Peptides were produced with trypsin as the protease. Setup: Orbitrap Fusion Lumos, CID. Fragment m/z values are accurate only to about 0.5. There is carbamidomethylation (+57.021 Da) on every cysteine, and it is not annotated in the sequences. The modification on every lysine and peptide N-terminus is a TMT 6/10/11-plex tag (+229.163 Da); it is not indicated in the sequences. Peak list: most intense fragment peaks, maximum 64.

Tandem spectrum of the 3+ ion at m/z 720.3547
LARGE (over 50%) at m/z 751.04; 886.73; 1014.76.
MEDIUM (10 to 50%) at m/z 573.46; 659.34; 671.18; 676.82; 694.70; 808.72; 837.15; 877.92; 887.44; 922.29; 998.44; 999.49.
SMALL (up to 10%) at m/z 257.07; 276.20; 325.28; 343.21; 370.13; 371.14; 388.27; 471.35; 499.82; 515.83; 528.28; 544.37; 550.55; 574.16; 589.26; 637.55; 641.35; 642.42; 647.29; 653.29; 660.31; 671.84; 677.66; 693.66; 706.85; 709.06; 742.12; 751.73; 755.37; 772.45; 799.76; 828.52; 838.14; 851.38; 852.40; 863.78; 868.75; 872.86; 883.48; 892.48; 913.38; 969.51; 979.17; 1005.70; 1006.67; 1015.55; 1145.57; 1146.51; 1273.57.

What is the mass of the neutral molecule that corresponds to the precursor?
2158.042 Da, obtained as 3 × (m/z − 1.00728).

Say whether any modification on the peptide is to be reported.
Nope.

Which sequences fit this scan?
  IYDDDFFQNLDGVANAL | 0.99

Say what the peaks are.
388.27 y4, 544.37 y6, 659.34 y7, 772.45 y8, 343.21 b1, 851.38 b5, 998.44 b6, 1145.57 b7, 573.46 b7²⁺, 1273.57 b8, 637.55 b8²⁺, 694.70 b9²⁺, 751.04 b10²⁺, 808.72 b11²⁺, 837.15 b12²⁺, 886.73 b13²⁺, 922.29 b14²⁺, 979.17 b15²⁺, 1014.76 b16²⁺, 641.35 y7-H2O, 660.31 y7 iso1, 852.40 b5 iso1, 999.49 b6 iso1, 1146.51 b7 iso1